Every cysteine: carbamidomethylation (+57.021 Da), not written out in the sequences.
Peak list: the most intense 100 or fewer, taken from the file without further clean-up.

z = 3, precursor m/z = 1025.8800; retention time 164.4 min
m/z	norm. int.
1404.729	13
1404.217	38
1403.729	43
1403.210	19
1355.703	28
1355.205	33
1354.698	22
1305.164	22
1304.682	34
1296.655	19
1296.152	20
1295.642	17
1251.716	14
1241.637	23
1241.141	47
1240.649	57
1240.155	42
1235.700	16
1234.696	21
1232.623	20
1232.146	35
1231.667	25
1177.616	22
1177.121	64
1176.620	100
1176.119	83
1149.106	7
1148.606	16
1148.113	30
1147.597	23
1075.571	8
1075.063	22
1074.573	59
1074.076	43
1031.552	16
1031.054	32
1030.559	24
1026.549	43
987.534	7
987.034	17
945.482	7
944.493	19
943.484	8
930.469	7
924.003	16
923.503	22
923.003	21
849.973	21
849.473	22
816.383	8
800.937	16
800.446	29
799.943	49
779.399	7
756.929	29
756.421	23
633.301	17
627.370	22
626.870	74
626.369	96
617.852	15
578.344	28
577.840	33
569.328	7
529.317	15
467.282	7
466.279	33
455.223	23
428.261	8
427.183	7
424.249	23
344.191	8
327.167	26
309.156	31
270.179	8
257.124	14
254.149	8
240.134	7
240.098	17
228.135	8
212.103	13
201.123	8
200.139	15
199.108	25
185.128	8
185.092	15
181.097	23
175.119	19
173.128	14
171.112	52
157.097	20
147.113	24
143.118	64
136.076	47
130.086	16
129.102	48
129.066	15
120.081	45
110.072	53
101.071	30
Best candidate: VGLPTQQGFSSQFVSPYPPPLPQRPPPR picked at isotope +1 (high)
Modifications: none | Matched intensity: 75% | Protein match: Vacuolar protein sorting-associated protein 37B (VPS37B, Q9H9H4) | Precursor neutral mass: 3074.618 Da (M+1 peak) | Order not shown by the fragments: V1-G2, T5-Q6, P16-Y17, P20-L21, P22-R24
Assigned peaks: 101.07 = immonium Q | 120.08 = immonium F | 129.10 = a2 | 136.08 = immonium Y | 143.12 = int(GL-CO) | 157.10 = b2 | 171.11 = int(GL) | 175.12 = y1 | 181.10 = int(PT-H2O) | 185.09 = int(SP) | 199.11 = int(PT) | 257.12 = int(QQ) | 270.18 = b3 | 309.16 = int(PTQ-H2O) | 327.17 = int(PTQ) | 424.25 = y7^2+ | 455.22 = int(PTQQ) | 466.28 = y4 | 467.28 = y4 iso1 | 529.32 = y9^2+ | 569.33 = y10-NH3^2+ | 577.84 = y10^2+ | 578.34 = y10^2+ iso1 | 617.85 = y11-NH3^2+ | 626.37 = y11^2+ | 626.87 = y11^2+ iso1 | 627.37 = y11^2+ iso2 | 756.42 = y13^2+ | 756.93 = y13^2+ iso1 | 799.94 = y14^2+ | 800.45 = y14^2+ iso1 | 849.47 = y15^2+ | 849.97 = y15^2+ iso1 | 923.00 = y16^2+ | 923.50 = y16^2+ iso1 | 924.00 = y16^2+ iso2 | 987.03 = y17^2+ | 987.53 = y17^2+ iso1 | 1030.56 = y18^2+ | 1031.05 = y18^2+ iso1 | 1031.55 = y18^2+ iso2 | 1074.08 = y19^2+ | 1074.57 = y19^2+ iso1 | 1147.60 = y20^2+ | 1176.12 = y21^2+ | 1176.62 = y21^2+ iso1 | 1177.12 = y21^2+ iso2 | 1177.62 = y21^2+ iso3 | 1234.70 = y11-NH3 | 1235.70 = y11-NH3 iso1 | 1240.16 = y22^2+ | 1240.65 = y22^2+ iso1 | 1241.14 = y22^2+ iso2 | 1241.64 = y22^2+ iso3 | 1251.72 = y11 | 1295.64 = y23-NH3^2+ | 1296.15 = y23-NH3^2+ iso1 | 1296.66 = y23-NH3^2+ iso2 | 1305.16 = b24^2+ | 1354.70 = y24^2+ | 1355.21 = y24^2+ iso1 | 1355.70 = y24^2+ iso2 | 1403.21 = y25^2+

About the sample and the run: The sample under study is from Homo sapiens. Sample conditions: material: peripheral blood mononuclear cells; treatment: inflammatory stimulation plus dexamethasone; extract: cytoplasmic proteins. Protease for the digest: trypsin. Acquired with HCD fragmentation.